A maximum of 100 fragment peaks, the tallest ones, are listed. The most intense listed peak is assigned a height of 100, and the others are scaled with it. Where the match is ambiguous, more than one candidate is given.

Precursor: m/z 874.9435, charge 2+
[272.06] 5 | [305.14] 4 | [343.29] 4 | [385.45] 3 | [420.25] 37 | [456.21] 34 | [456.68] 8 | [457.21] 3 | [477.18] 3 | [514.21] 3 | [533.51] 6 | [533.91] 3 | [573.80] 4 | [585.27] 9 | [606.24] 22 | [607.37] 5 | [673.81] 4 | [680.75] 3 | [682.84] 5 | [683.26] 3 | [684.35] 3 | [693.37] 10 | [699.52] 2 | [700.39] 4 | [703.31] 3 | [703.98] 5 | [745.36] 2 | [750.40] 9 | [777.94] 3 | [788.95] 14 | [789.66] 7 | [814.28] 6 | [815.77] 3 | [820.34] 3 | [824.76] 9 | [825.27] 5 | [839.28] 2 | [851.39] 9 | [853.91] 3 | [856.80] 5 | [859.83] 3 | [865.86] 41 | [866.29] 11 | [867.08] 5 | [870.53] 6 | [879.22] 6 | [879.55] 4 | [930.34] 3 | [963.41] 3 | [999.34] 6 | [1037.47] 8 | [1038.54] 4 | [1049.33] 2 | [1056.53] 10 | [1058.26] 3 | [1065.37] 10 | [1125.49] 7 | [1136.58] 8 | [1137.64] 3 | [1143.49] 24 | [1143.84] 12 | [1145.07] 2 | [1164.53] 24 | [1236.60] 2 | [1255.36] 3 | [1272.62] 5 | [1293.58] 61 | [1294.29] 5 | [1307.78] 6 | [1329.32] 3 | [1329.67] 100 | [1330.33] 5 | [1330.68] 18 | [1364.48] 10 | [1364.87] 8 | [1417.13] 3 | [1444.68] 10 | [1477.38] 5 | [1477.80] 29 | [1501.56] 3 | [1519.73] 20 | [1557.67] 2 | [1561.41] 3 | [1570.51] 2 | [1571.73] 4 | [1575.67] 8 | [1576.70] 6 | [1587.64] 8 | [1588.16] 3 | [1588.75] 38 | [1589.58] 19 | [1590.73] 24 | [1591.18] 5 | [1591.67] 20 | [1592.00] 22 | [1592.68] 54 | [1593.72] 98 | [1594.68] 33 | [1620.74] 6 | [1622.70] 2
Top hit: (+304.21)-DGESGEWVEALPR
Chance of being right: 99%
Other candidates: nothing close
Modified residues: a TMTpro tag on the N-terminus; Chemical formula: C70[13C]7H118N18[15N]2O26; Cleavages seen: 11 of 12; Species: Streptomyces formicae; Stretches of unproven order: P12-R13
Fragment ions: 272.06 y2; 420.25 b1; 456.21 y4; 477.18 b2; 585.27 y5; 606.24 b3; 607.37 b3 13C; 693.37 b4; 750.40 b5; 851.39 a6; 865.86 precursor-H2O²⁺; 870.53 y7; 1037.47 a7; 1056.53 y9; 1065.37 b7; 1125.49 y10-H2O; 1136.58 a8; 1143.49 y10; 1164.53 b8; 1272.62 y11; 1293.58 b9; 1329.67 y12; 1364.48 b10; 1477.80 b11

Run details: The origin of the sample is Streptomyces formicae. The sample: material: whole-cell biomass; medium: SFM agar; time: 5 days growth. The protein sample was treated with trypsin for digestion. Spectra were recorded on Orbitrap Eclipse using CID fragmentation. Low-resolution MS/MS; allow 0.5 m/z on fragment masses.